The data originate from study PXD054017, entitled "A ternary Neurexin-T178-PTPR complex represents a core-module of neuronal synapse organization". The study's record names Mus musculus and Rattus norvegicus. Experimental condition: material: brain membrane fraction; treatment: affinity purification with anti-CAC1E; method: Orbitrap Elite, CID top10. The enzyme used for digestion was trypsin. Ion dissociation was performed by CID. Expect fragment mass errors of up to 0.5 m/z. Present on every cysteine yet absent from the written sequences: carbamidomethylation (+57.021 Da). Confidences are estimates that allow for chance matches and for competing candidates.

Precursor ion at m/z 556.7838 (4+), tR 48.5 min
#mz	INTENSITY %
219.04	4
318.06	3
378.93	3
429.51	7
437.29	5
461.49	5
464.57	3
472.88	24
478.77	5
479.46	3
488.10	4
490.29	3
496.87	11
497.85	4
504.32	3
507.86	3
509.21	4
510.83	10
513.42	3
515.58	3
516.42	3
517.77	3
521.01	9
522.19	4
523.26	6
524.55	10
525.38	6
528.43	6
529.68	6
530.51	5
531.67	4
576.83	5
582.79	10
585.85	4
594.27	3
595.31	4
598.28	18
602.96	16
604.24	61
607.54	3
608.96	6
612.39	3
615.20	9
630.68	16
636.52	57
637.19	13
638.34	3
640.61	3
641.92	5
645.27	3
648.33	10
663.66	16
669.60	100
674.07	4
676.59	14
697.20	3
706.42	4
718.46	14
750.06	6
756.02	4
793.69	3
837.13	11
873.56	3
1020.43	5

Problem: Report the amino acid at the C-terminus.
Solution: R, arginine.

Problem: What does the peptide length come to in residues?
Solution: It contains 19 residues.

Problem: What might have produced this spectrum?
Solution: AM(ox)VPHSSM(ox)FIFSTTNPIRR (0.99)

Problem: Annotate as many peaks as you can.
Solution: 219.04 -> b2, 318.06 -> b3, 472.88 -> y8++, 510.83 -> b9++, 602.96 -> y10++, 604.24 -> y15+++, 636.52 -> y16+++, 669.60 -> y17+++, 676.59 -> y11++, 718.46 -> y18+++, 750.06 -> y12++, 837.13 -> y14++, 1020.43 -> b9

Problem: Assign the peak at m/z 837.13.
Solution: The peak at m/z 837.13 is the ion y14++, which here means the last 14 residues (SSMFIFSTTNPIRR), charge 2+.

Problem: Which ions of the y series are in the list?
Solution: y8, y10, y11, y12, y14, y15, y16, y17 and y18.

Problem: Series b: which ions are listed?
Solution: b2, b3 and b9.

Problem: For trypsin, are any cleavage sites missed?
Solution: The chain stayed uncut after R18, which makes 1.